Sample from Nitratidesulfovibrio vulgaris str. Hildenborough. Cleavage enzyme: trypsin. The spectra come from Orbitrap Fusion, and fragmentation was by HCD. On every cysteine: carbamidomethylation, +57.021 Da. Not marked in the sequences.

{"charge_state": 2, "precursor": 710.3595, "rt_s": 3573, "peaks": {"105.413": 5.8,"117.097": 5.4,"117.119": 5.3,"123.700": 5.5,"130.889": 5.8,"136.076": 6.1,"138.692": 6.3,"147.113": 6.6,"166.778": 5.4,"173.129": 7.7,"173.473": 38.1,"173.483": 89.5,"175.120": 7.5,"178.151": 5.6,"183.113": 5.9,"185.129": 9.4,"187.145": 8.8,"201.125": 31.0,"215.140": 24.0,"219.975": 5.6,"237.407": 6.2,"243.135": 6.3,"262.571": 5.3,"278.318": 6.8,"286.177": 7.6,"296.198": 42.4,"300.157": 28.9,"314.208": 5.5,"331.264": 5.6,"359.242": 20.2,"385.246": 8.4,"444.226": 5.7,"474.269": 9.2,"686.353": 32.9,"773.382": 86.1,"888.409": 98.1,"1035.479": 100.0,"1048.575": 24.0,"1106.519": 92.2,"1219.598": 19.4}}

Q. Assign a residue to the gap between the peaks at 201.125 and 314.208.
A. Observed difference: 113.083. Matching residue: leucine or isoleucine (L/I). Residue mass: 113.084.

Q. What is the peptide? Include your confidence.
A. {"VTIAFDSPDDLAR": "very high, 99%"}

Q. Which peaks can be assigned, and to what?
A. 175.120 -> y1+ +R, 359.242 -> y3+ +LA, 474.269 -> y4+ +D, 686.353 -> y6+ +PD, 773.382 -> y7+ +S, 888.409 -> y8+ +D, 1035.479 -> y9+ +F, 1106.519 -> y10+ +A, 1219.598 -> y11+ +I, 201.125 -> b2+ +VT, 314.208 -> b3+ +I, 385.246 -> b4+ +A, 183.113 -> b2-H2O+, 296.198 -> b3-H2O+, 173.129 -> a2+, 185.129 -> internal IA, 187.145 -> internal TI-CO, 215.140 -> internal TI, 286.177 -> internal TIA, 300.157 -> internal DLA

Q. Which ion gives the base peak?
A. Peak m/z 1035.479 -> y9+: the last 9 residues (FDSPDDLAR), charge 1+.

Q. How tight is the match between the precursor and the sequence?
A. Referenced to the computed m/z of 710.3594, the error is +0.2 ppm.

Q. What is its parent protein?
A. ParB family protein (DVU_3360, Q725R4), residues 282 to 294.